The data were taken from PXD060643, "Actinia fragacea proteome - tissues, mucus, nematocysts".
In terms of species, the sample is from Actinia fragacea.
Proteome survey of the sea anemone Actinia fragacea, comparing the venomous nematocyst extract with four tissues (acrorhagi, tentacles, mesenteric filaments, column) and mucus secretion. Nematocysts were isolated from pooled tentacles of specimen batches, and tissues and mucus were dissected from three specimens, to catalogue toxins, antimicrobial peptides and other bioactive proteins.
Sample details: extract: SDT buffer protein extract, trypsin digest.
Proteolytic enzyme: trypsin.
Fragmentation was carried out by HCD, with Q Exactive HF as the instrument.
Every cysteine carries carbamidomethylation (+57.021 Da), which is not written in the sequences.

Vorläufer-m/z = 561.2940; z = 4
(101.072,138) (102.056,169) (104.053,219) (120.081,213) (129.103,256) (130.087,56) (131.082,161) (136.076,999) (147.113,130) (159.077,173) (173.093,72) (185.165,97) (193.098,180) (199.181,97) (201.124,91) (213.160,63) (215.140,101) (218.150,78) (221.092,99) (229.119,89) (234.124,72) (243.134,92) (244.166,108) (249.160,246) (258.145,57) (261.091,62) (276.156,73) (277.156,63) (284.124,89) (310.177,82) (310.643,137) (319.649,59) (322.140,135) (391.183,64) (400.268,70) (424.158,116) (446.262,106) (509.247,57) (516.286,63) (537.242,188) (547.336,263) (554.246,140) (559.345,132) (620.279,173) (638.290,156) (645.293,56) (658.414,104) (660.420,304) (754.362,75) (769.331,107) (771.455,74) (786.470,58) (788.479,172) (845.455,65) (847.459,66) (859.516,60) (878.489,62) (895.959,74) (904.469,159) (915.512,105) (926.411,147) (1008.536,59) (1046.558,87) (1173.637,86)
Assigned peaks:
147.113  y1 +K
244.166  y2 +P
400.268  y3 +R
547.336  y4 +F
660.420  y5 +L
788.479  y6 +Q
859.516  y7 +A
1173.637  y10 +AEN
904.469  y15(2+)
159.077  b2 +TG
322.140  b3 +Y
129.103  y1-H2O
130.087  y1-NH3
771.455  y6-NH3
895.959  y15-NH3(2+)
131.082  a2
101.072  immonium Q
102.056  immonium E
120.081  immonium F
136.076  immonium Y
Candidates, best first:
  TGYIDYDKLAENAQLFRPK [very strong]
Chemical formula: C102H156N26O31
Calculated mass: 2241.1430 Da
Error: +1.7 ppm
Share of listed intensity explained: 46%
Backbone bonds with an ion: 11 of 18
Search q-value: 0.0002
Protein: Serine hydroxymethyltransferase (LOC116294984, A0A6P8HQA2)
Protein positions: 171-189
Observed mass: 2241.147 Da